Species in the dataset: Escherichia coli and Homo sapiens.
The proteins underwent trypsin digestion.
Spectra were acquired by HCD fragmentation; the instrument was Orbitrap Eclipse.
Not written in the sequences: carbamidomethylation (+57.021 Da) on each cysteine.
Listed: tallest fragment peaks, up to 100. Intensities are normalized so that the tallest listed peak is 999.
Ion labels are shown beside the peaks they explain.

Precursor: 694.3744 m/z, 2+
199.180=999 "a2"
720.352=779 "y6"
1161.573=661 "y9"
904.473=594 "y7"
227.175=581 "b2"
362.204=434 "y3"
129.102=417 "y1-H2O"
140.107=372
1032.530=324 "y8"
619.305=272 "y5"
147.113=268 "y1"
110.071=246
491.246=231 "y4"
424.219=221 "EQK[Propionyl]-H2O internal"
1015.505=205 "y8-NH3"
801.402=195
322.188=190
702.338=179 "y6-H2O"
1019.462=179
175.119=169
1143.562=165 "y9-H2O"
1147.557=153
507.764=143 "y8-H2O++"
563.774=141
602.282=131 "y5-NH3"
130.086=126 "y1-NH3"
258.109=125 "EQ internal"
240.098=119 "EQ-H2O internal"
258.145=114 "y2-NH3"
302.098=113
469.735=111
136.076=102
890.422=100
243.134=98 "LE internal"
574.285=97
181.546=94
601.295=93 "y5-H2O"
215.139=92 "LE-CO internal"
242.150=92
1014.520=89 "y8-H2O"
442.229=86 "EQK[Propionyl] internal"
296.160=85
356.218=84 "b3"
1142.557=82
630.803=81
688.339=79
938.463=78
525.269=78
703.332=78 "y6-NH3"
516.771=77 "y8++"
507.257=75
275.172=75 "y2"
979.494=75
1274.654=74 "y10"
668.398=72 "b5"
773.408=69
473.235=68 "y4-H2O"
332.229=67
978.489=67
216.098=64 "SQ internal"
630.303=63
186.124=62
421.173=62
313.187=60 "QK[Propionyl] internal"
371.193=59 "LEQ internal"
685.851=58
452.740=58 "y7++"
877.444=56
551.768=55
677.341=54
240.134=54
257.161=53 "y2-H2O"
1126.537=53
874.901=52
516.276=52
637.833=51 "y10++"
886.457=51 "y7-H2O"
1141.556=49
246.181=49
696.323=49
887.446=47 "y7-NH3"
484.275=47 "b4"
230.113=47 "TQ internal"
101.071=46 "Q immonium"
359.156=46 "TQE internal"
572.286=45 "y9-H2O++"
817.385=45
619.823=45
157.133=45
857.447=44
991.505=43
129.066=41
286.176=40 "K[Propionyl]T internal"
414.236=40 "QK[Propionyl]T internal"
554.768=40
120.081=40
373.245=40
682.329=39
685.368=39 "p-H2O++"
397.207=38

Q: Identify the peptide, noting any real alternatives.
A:
- LLEQK[Propionyl]TQESQK	very likely, 90%

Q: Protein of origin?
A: BUB3-interacting and GLEBS motif-containing protein ZNF207 (ZNF207, O43670, Homo sapiens), residues 96 to 106.

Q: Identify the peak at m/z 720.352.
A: What appears at m/z 720.352 is y6, namely the last 6 residues (TQESQK), charge 1+.

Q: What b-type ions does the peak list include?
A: b2, b3, b4 and b5.